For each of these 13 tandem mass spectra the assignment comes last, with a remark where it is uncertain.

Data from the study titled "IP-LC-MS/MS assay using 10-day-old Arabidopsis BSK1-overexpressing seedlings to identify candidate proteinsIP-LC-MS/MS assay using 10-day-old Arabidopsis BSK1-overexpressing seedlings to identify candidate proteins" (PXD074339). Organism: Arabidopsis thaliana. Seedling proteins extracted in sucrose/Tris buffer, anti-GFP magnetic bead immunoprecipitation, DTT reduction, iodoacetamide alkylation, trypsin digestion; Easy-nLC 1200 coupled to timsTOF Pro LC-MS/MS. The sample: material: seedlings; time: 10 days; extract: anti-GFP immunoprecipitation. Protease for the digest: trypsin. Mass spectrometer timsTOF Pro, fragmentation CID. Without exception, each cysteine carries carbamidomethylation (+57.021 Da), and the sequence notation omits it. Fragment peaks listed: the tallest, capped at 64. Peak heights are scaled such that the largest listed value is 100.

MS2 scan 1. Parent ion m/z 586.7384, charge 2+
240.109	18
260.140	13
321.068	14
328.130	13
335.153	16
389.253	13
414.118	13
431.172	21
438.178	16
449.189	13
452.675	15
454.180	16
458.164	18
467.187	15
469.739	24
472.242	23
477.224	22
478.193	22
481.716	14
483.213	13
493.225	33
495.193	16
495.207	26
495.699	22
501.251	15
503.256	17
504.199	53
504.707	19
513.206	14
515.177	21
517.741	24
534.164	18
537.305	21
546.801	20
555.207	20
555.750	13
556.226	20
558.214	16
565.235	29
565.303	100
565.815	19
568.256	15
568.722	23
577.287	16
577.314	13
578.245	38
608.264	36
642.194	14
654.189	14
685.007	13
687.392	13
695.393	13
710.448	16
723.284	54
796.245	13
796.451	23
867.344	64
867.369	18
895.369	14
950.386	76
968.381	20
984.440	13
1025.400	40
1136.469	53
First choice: FGTGSDDGTCR (fair, 80%); else another sequence or form (speculative, 20%)
Fragment matches: y2 (335.153), y4 (493.225), y6 (723.284), y8 (867.344), y9 (968.381), y10 (1025.400), y10²⁺ (513.206), b6 (565.235), y9-H2O (950.386), y10-H2O²⁺ (504.199)

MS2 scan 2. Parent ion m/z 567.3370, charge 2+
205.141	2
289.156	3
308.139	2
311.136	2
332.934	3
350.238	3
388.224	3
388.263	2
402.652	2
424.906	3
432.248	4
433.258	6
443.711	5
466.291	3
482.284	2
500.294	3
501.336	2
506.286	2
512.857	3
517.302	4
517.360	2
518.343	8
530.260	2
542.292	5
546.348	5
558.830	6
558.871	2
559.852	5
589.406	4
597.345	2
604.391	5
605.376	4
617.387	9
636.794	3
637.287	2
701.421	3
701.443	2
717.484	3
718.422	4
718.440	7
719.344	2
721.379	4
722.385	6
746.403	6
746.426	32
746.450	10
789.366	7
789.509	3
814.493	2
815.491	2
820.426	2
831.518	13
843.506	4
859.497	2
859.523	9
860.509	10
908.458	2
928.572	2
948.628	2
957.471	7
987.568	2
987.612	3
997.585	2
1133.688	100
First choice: RLYIAELQK (good, 85%); else another sequence or form (speculative, 15%)
PTMs: none; Cleavages seen: 6 of 8
Fragment matches: y3 (388.263), y4 (517.302), y6 (701.421), b3 (433.258), b4 (546.348), b5 (617.387), b6 (746.426), b7 (859.497), b8 (987.568), a7 (831.518), prec-NH3²⁺ (558.830)

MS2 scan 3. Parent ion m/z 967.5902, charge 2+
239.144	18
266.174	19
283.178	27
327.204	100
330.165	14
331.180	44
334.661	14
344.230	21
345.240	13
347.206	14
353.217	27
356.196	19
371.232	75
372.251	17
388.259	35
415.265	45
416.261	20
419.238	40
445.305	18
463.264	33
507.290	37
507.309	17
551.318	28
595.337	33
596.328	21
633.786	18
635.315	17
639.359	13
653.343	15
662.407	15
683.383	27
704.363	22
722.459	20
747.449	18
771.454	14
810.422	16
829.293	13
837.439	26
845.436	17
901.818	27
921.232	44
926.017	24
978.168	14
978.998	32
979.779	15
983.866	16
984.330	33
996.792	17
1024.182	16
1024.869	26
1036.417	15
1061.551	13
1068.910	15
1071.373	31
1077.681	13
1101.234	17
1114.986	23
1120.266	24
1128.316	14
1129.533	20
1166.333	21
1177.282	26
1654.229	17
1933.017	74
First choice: no confident match

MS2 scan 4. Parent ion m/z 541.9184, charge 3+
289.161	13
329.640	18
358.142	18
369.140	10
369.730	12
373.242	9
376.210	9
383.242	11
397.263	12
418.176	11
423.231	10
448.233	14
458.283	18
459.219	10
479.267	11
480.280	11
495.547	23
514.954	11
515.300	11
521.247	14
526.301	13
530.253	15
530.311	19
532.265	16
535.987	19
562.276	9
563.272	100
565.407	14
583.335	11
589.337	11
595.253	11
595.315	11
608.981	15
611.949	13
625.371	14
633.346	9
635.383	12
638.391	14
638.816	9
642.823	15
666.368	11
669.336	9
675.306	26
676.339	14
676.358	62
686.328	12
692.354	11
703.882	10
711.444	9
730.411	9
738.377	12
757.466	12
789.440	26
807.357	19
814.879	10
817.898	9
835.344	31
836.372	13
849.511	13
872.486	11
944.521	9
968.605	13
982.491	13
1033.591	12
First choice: RPFCNCLIDICR (fair, 65%); else another sequence or form (speculative, 35%)
Fragment matches: y3 (448.233), y4 (563.272), y5 (676.339), y6 (789.440), y8²⁺ (532.265), b5 (675.306), b6 (835.344), b6²⁺ (418.176), b5-NH3²⁺ (329.640), a3 (373.242)

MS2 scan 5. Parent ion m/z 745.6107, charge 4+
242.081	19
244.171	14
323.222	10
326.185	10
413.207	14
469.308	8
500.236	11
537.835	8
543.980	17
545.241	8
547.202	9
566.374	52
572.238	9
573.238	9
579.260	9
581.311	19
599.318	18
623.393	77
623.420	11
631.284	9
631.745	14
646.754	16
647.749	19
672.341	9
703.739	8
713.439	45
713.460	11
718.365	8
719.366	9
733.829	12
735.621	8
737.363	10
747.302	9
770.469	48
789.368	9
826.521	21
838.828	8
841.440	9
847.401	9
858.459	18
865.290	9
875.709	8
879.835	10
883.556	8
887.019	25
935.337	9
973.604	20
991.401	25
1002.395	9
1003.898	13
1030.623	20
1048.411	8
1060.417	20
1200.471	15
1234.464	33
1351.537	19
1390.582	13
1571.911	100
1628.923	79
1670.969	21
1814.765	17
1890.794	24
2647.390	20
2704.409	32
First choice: unassigned

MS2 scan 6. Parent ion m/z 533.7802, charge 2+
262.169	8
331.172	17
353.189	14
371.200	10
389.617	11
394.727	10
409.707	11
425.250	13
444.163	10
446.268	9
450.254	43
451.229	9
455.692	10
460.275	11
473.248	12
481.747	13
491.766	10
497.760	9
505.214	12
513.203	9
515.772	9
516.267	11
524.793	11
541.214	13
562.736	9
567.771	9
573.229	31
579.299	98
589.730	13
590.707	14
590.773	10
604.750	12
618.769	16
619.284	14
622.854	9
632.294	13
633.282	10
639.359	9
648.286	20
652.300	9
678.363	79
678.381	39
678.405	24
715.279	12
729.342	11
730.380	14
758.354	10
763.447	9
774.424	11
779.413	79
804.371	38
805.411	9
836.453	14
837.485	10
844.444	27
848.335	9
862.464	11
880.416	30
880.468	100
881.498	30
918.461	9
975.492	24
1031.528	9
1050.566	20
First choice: SVTTVEFQR (good, 95%)
PTMs: none; Cleavages seen: 5 of 8; Source protein: Light-harvesting complex-like protein OHP2, chloroplastic (OHP2, Q9FEC1)
Fragment matches: y3 (450.254), y4 (579.299), y5 (678.363), y6 (779.413), y7 (880.468), y5-NH3²⁺ (331.172), y7-H2O (862.464), b4-H2O (371.200)

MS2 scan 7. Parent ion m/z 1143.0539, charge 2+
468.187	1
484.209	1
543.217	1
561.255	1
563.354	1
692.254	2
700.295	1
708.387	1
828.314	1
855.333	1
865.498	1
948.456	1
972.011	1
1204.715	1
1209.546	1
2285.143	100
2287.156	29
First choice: not identified

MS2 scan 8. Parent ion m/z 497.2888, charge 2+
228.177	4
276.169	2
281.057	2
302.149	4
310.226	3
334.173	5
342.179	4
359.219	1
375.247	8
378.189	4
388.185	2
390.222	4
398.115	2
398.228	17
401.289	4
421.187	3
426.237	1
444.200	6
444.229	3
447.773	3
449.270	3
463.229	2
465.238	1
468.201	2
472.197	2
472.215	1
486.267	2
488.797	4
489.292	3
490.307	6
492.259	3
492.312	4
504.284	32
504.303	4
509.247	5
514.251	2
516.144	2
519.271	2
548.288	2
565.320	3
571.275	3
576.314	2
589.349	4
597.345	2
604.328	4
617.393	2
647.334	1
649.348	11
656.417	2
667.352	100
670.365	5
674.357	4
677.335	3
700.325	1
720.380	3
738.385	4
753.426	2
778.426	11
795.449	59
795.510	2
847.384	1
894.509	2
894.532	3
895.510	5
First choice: VVKYELSR (fair, 75%); else another sequence or form (speculative, 25%)
Fragment matches: y3 (375.247), y4 (504.284), y5 (667.352), y5²⁺ (334.173), y6 (795.449), y6²⁺ (398.228), y7 (894.509), b4 (490.307), y4-H2O (486.267), y5-H2O (649.348), y6-NH3 (778.426)

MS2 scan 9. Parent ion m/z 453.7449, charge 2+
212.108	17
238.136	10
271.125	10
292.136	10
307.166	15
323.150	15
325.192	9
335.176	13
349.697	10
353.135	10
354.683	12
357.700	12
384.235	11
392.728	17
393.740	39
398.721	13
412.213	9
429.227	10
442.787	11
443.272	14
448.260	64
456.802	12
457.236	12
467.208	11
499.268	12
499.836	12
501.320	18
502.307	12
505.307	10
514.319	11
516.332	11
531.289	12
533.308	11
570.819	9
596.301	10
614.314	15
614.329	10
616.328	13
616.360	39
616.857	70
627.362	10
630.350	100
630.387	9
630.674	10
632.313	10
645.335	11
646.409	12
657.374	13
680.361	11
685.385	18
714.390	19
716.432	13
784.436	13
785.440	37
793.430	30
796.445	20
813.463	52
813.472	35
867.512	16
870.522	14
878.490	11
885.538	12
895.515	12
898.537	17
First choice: unassigned

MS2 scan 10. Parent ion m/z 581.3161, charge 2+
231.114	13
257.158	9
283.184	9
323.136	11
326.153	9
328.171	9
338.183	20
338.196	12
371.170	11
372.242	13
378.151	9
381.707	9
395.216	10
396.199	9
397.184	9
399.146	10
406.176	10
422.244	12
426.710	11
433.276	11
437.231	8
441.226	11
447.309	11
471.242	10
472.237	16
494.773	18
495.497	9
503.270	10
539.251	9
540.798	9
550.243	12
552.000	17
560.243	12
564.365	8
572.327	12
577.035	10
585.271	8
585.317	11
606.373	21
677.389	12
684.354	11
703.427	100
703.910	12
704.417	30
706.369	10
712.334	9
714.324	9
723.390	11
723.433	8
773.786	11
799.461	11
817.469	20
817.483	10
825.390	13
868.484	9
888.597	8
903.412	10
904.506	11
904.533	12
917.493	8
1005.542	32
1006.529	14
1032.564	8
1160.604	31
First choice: GVTSNPAIFQK (good, 90%)
PTMs: none; Cleavages seen: 6 of 10
Fragment matches: y3 (422.244), y5 (606.373), y6 (703.427), y7 (817.469), y8 (904.506), y9 (1005.542), y9²⁺ (503.270), y9-NH3²⁺ (494.773), b6-NH3 (539.251), b8-NH3 (723.390), prec-H2O²⁺ (572.327)

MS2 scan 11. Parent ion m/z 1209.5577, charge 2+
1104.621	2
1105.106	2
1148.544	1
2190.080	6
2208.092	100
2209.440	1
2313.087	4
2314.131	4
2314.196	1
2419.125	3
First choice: unknown

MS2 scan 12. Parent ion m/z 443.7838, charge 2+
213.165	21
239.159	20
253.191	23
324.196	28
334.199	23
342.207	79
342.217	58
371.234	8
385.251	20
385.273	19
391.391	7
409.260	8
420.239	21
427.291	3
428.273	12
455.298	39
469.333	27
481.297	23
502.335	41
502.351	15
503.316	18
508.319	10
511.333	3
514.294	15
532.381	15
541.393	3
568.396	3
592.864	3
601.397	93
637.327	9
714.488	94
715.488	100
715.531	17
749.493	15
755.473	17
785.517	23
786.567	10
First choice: TAIIDILK (tentative, 60%); else another sequence or form (tentative, 40%)
Fragment matches: y5 (601.397), y6 (714.488), y7 (785.517), b5 (514.294)

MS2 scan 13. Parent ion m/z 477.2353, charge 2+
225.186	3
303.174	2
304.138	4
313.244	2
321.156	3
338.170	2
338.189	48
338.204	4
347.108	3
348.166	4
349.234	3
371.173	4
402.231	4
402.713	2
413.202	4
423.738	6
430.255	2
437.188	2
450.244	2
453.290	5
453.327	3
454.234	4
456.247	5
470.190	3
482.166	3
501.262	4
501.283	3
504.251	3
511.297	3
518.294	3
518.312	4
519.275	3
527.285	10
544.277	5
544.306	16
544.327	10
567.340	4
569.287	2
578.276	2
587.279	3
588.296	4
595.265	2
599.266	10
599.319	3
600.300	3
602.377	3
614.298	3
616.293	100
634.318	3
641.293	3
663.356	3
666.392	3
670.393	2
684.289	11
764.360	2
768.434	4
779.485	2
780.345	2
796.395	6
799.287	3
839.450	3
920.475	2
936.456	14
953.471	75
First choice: unidentified